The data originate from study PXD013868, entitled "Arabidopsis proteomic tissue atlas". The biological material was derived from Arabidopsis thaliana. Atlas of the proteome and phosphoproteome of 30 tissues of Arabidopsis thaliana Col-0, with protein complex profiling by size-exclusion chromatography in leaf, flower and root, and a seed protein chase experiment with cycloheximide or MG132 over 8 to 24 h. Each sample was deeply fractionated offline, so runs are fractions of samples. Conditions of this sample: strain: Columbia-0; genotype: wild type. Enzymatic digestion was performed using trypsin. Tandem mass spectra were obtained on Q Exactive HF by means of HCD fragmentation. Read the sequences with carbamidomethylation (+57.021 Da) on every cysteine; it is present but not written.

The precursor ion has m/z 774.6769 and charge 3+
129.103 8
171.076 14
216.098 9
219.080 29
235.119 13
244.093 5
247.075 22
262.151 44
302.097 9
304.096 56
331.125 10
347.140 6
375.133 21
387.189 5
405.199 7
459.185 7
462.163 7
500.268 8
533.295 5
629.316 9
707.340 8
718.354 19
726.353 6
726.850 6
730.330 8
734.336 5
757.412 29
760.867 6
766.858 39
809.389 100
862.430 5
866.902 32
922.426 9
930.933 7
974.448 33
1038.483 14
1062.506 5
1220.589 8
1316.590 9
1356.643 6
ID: DMGASQDPSGGVSAAEKEEVDSR, confident
Mods: none
Theoretical neutral mass: 2321.0077 Da
Precursor mass error: +0.5 ppm
Explained intensity: 67%
Measured neutral mass: 2321.009 Da
Order not fixed by the main ion series: D1-M2, S9-A14, A15-E16, E18-D21, S22-R23
Peaks accounted for:
ion	m/z
int. SQ	216.10
a2	219.08
int. QD	244.09
b2	247.08
y2	262.15
b3	304.10
int. SQD	331.13
a4	347.14
b4	375.13
int. EKE	387.19
b5	462.16
y6	734.34
y15++	760.87
y16++	809.39
y7	862.43
y17++	866.90
y18-NH3++	922.43
y18++	930.93
y19++	974.45
y21++	1038.48
y9	1062.51